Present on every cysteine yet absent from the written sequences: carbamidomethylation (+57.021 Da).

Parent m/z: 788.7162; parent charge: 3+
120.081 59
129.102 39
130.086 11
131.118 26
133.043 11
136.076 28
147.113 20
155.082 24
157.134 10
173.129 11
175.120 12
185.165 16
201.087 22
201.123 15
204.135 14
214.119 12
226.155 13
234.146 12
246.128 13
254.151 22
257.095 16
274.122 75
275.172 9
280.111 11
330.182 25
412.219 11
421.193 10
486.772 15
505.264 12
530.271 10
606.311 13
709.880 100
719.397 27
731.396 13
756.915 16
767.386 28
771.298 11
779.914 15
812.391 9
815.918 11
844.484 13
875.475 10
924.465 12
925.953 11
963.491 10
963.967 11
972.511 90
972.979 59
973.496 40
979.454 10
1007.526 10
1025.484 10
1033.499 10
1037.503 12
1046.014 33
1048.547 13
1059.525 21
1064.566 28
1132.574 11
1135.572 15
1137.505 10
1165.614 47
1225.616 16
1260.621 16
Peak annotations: 147.113 y1 | 234.146 y2 | 505.264 y5 | 606.311 y6 | 719.397 y7 | 875.475 y9 | 486.772 y10 2+ | 1132.574 y11 | 1260.621 y13 | 815.918 y16 2+ | 1046.014 y20 2+ | 274.122 b2 | 421.193 b3 | 129.102 y1-H2O | 130.086 y1-NH3 | 963.491 y19-H2O 2+ | 963.967 y19-NH3 2+ | 1037.503 y20-NH3 2+ | 246.128 a2 | 254.151 internal PGV | 120.081 Imm-F | 133.043 Imm-C(cam)
Putative peptide: ICFPSENKQGACPGVLTGDVSK
Probability: 0.99
Cleavages seen: 12 of 21 | Order taken from the database: I1-C2, P4-E6, N7-Q9, G10-A11, G14-V15, G18-V20

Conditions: Digestion was done with trypsin. For these spectra the fragmentation method was HCD.